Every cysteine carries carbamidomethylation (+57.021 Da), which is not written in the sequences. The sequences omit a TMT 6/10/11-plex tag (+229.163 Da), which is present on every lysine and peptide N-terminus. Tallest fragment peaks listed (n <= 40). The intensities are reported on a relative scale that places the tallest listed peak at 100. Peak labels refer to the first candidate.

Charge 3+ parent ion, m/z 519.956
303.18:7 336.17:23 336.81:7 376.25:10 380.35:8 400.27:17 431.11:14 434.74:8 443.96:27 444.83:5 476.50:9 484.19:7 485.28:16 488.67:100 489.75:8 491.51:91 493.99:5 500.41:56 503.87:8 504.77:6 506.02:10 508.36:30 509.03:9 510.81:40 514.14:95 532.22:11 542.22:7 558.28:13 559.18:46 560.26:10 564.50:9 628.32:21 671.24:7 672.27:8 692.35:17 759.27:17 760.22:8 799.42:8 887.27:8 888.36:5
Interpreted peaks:
* 514.14 = prec-H2O+++
* 500.41 = b_7++
* 559.18 = y_4+
* 443.96 = b_6++ or y_7++
* 628.32 = b_9++
* 400.27 = b_5++
* 692.35 = b_10++
* 759.27 = y_6+
* 431.11 = y_3+
* 558.28 = b_3+
* 560.26 = y_4+ iso1
* 564.50 = b_8++
* 887.27 = y_7+
* 380.35 = y_6++
* 672.27 = y_5+
* 434.74 = b_6-H2O++
* 799.42 = b_5+
* 760.22 = y_6+ iso1
* 336.81 = y_5++
* 303.18 = y_2+
* 671.24 = b_4+
* 542.22 = y_4-NH3+
* 888.36 = y_7+ iso1
Candidates: {"EQALQSLQQQR": "99%"}
PTMs: only the fixed ones
Calculated mass: 1556.8474 Da
Bonds covered: 8 of 10
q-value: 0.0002
From protein: Early endosome antigen 1 (Eea1, Q8BL66)
Protein positions: 747-757
Stretches of unproven order: E1-A3

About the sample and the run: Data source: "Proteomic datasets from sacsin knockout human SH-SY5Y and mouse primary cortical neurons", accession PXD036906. Sampled organism(s): Mus musculus. The proteins underwent trypsin digestion. Acquired with CID fragmentation. Fragment m/z values are accurate only to about 0.5.